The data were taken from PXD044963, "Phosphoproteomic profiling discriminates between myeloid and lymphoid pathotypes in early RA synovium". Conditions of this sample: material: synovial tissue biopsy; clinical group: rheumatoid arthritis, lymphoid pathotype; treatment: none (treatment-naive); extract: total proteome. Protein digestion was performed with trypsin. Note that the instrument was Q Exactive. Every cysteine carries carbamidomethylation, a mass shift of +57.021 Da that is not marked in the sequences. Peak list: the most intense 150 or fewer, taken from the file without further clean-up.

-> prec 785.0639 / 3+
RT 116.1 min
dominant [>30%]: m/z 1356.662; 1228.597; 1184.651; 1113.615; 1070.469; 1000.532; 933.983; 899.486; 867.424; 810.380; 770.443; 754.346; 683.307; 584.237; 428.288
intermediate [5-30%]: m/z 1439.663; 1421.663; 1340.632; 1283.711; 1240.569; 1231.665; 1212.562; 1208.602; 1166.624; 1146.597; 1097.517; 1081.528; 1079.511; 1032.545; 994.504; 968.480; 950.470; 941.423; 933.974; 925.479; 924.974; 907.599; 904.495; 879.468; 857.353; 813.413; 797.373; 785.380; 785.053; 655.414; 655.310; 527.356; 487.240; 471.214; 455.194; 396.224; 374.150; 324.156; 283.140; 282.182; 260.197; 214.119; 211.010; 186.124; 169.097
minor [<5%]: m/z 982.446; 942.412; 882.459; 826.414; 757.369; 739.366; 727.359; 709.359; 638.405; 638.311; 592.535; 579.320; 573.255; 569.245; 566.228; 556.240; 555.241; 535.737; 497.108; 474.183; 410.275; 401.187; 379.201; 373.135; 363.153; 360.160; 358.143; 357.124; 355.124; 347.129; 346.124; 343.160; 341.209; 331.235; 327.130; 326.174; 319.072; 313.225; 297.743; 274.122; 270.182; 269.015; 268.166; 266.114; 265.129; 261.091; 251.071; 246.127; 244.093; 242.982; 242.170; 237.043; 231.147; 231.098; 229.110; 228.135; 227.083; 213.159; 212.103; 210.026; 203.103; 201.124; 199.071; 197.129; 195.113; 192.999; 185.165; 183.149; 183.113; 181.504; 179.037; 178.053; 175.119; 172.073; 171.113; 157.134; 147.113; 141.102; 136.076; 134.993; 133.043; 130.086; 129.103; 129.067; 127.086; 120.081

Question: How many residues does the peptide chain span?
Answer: The peptide has 21 residues.

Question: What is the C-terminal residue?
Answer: Residue: lysine (K).

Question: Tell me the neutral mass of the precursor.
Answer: Mass (neutral) 2352.170 Da, computed as (m/z − 1.00728) × 3.

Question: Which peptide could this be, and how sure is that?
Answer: NVCLPPEMEVALTEDQVPALK 99%

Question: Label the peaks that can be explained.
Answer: 129.103 [y1-H2O] | 130.086 [y1-NH3] | 133.043 [immonium C(cam)] | 141.102 [int. PA-CO] | 147.113 [y1] | 169.097 [int. PA] | 171.113 [int. VA] | 186.124 [a2] | 195.113 [int. PP] | 197.129 [int. VP] | 203.103 [int. TE-CO] | 214.119 [b2] | 228.135 [int. QV] | 231.098 [int. TE] | 244.093 [int. DQ] | 246.127 [int. CL-CO] | 260.197 [y2] | 261.091 [int. EM] | 268.166 [int. VPA] | 274.122 [int. CL] | 282.182 [int. PAL] | 313.225 [y3-H2O] | 324.156 [int. PPE] | 331.235 [y3] | 343.160 [int. DQV] | 346.124 [int. TED] | 347.129 [int. TED 13C] | 355.124 [int. EDQ-H2O] | 357.124 [b3-NH3] | 358.143 [int. PEM] | 360.160 [int. MEV] | 373.135 [int. EDQ] | 374.150 [b3] | 396.224 [int. QVPA] | 410.275 [y4-H2O] | 428.288 [y4] | 455.194 [int. PPEM] | 474.183 [int. TEDQ] | 527.356 [y5] | 584.237 [int. PPEME] | 655.414 [y6] | 683.307 [int. PPEMEV] | 770.443 [y7] | 810.380 [b7] | 882.459 [y8-NH3] | 899.486 [y8] | 924.974 [y17-H2O++] | 925.479 [y17-H2O++ 13C] | 933.983 [y17++] | 941.423 [b8] | 1000.532 [y9] | 1070.469 [b9] | 1113.615 [y10] | 1184.651 [y11] | 1240.569 [b11] | 1283.711 [y12]

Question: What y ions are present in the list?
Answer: y1, y2, y3, y4, y5, y6, y7, y8, y9, y10, y11, y12 and y17.

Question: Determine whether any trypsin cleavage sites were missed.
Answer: None were missed.

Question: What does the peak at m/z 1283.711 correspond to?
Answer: Ion: y12. m/z: 1283.711. Corresponds to the last 12 residues (VALTEDQVPALK), charge 1+.